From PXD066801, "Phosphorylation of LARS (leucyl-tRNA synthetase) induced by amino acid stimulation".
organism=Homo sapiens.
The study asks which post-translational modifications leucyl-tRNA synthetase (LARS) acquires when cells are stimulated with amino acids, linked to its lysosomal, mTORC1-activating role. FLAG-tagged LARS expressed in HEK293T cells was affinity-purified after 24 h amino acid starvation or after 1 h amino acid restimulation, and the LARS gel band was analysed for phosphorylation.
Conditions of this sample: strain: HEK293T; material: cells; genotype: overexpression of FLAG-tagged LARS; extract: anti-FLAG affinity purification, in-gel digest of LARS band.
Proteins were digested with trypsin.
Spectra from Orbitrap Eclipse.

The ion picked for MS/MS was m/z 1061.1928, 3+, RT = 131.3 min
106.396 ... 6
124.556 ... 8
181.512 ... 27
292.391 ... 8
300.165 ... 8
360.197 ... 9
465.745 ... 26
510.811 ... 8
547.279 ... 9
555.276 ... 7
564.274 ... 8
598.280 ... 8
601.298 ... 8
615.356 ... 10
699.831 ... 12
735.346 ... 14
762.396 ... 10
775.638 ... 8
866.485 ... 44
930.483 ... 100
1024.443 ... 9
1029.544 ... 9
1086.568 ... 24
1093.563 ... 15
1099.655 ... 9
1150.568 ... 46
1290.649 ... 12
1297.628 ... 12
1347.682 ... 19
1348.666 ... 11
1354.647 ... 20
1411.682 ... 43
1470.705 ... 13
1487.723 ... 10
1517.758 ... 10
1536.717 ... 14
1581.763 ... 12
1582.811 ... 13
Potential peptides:
- LWTEAGAQSELETALGIGGFGYPAM[+15.9949]AAINAR - 0.90
Elemental formula: C141H217N37O45S
Precursor mass error: +0.5 ppm
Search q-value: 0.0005
From protein: Protein disulfide-isomerase A6 (PDIA6, Q15084)
Species: Homo sapiens
Interpreted peaks: 930.483 y9; 1150.568 y11; 866.485 y9-CH4SO; 1411.682 y14; 465.745 y9²⁺; 1086.568 y11-CH4SO; 1354.647 y13; 1347.682 y14-CH4SO; 1093.563 y10; 1581.763 y16; 1297.628 y12; 615.356 y6; 762.396 y7; 1487.723 b14; 1029.544 y10-CH4SO; 360.197 y3; 547.279 y10²⁺; 601.298 b5; 300.165 b2